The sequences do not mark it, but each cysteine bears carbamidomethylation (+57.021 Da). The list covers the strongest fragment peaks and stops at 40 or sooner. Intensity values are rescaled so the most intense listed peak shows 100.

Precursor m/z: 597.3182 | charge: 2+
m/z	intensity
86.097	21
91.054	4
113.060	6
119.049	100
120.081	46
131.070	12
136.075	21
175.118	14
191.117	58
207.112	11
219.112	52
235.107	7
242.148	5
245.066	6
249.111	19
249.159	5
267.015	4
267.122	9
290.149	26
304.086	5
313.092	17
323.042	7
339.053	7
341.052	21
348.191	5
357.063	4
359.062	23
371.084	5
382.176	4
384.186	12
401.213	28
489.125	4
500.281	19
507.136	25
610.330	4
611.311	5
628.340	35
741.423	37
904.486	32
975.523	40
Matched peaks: {"imm L/I": 86.097, "imm F": 120.081, "imm Y": 136.075, "y1": 175.118, "a2": 191.117, "internal-AY-CO": 207.112, "b2": 219.112, "internal-AY": 235.107, "internal-LQ": 242.148, "b3": 290.149, "internal-AYL": 348.191, "internal-FAY": 382.176, "y3-NH3": 384.186, "y3": 401.213, "y4": 500.281, "y5-H2O": 610.330, "y5-NH3": 611.311, "y5": 628.340, "y6": 741.423, "y7": 904.486, "y8": 975.523}
Assignment: AFAYLQVPER - 99%
Mods: none
Calculated monoisotopic mass: 1192.6241 Da
Precursor error: -1.9 ppm
Explained intensity: 63%
Backbone bonds with an ion: 7 of 9
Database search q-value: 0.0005
Species: Mus musculus
Order not shown by the fragments: A1-F2, P8-E9

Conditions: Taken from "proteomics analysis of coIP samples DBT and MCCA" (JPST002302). The sample originates from Mus musculus. Conditions of this sample: genotype: wild type; treatment: anti-MCCA antibody pull-down. Digested with trypsin. Acquisition: HCD on Q Exactive.